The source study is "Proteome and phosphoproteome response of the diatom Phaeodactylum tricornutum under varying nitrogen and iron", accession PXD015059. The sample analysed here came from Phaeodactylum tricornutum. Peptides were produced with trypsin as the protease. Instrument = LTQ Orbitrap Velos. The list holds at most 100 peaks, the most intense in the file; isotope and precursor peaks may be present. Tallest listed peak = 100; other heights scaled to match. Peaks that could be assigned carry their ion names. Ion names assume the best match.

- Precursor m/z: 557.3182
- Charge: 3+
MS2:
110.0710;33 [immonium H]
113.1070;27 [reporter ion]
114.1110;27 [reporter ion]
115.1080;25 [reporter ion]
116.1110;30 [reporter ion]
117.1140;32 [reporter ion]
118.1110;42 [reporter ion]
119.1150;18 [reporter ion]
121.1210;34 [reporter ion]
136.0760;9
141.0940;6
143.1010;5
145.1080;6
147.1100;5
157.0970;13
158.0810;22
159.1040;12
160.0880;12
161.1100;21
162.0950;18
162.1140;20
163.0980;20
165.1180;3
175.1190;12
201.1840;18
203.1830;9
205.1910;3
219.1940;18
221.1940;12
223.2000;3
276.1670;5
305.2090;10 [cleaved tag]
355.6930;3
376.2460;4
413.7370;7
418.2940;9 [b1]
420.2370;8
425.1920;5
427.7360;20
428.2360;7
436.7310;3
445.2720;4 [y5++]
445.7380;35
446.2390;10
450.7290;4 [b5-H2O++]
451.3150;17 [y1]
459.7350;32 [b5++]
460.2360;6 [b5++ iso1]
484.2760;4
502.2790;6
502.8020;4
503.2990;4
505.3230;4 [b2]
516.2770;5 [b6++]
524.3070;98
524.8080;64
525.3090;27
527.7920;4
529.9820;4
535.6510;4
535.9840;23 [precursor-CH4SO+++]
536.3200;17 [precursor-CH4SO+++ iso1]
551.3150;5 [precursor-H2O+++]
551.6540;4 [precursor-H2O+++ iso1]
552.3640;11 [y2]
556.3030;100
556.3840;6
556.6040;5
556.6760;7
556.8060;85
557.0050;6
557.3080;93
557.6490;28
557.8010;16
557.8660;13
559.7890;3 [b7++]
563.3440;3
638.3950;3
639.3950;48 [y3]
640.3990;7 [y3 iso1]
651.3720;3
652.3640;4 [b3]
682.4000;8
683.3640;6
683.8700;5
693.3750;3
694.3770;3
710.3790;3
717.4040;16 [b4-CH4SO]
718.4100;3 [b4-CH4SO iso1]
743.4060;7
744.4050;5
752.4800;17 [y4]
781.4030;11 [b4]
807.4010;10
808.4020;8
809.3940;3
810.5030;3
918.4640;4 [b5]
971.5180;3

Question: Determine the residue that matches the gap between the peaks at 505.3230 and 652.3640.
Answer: The observed gap, 147.0410, agrees with the residue mass of methionine (M) with oxidation, 147.0354.

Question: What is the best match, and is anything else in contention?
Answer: [+304.2054]-ISM[+15.9949]EHISTK[+304.2054]
Posterior probability: 99%

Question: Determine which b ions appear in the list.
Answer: b1, b2, b3, b4, b5, b6 and b7.

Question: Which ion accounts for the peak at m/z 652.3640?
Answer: m/z 652.3640 is labelled b3, which refers to the first 3 residues (ISM), charge 1+.